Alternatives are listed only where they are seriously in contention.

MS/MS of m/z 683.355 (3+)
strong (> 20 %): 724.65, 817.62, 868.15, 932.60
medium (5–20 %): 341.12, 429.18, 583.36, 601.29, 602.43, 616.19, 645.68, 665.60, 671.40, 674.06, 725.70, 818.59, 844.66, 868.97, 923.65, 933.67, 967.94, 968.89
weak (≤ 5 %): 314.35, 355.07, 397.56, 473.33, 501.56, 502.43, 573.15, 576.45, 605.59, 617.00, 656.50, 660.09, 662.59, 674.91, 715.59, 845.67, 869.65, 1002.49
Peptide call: LAETWPSNFPIFGDTPKK, 90%
Theoretical neutral mass: 2047.0415 Da; Observed mass: 2047.043 Da
Peaks accounted for: 473.33 (y4+); 583.36 (b5-H2O+); 601.29 (b5+); 724.65 (y13++); 817.62 (y14++); 868.15 (y15++); 932.60 (y16++); 967.94 (y17++); 1002.49 (y9+)

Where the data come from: The study's record names Bathymodiolus thermophilus and Bathymodiolus azoricus. Conditions of this sample: material: gill tissue. Enzyme: trypsin. MS2 resolution: low (0.5 m/z tolerance).